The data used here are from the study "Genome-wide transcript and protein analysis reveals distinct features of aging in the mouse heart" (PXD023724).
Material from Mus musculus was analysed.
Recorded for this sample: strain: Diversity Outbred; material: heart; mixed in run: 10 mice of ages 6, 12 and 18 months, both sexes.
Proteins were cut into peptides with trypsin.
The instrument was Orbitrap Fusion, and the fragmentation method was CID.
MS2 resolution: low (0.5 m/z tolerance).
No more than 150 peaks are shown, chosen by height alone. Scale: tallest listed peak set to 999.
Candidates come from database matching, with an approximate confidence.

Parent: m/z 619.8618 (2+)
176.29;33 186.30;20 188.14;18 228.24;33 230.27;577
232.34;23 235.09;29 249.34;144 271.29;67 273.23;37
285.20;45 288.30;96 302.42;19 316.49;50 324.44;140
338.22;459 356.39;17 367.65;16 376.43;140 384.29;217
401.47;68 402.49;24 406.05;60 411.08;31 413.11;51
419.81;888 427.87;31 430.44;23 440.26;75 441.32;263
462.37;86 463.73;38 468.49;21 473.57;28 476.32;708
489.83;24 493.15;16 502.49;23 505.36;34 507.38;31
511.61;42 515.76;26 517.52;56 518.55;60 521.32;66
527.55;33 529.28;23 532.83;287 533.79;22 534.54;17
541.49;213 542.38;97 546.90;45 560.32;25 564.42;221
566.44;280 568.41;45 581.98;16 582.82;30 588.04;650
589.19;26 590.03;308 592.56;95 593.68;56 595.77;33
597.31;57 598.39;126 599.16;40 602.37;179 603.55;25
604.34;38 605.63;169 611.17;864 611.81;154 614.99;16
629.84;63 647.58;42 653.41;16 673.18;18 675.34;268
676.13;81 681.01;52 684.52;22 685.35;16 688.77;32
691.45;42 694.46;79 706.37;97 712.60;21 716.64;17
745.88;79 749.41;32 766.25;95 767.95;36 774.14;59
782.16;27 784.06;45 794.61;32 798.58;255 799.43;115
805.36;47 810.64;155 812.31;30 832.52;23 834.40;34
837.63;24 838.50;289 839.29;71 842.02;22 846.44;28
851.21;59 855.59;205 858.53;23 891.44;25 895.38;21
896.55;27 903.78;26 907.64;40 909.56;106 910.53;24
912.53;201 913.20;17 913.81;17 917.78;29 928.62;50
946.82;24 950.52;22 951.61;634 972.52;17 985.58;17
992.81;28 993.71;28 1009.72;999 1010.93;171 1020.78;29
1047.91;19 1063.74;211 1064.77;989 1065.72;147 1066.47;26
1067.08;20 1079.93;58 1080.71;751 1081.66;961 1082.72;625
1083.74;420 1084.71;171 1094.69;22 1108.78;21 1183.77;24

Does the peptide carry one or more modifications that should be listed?
Yes, record a TMT 6/10/11-plex tag on the N-terminus.

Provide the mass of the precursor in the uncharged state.
1237.709 Da, the result of (m/z minus 1.00728) times 2.

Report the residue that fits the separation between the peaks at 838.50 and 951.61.
Between the peaks lies a gap of 113.11, matching leucine or isoleucine (L/I), for which the residue mass is 113.08.

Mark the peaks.
1064.77 [b8] | 419.81 [b6++] | 611.17 [p-H2O++] | 476.32 [b7++] | 951.61 [b7] | 338.22 [b5++] | 838.50 [b6] | 532.83 [b8++] | 675.34 [b5] | 441.32 [b3] | 798.58 [y6] | 564.42 [y4] | 384.29 [b2] | 855.59 [y7] | 912.53 [y8] | 1065.72 [b8 13C] | 799.43 [y6 13C] | 288.30 [y2] | 401.47 [y3] | 402.49 [y3 13C]

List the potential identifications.
1. (+229.16)-PGGPHYILR | near certain, 99%

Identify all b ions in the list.
b2, b3, b5, b6, b7 and b8.

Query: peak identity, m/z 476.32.
For m/z 476.32, the assignment is b7++: the first 7 residues (PGGPHYI), charge 2+.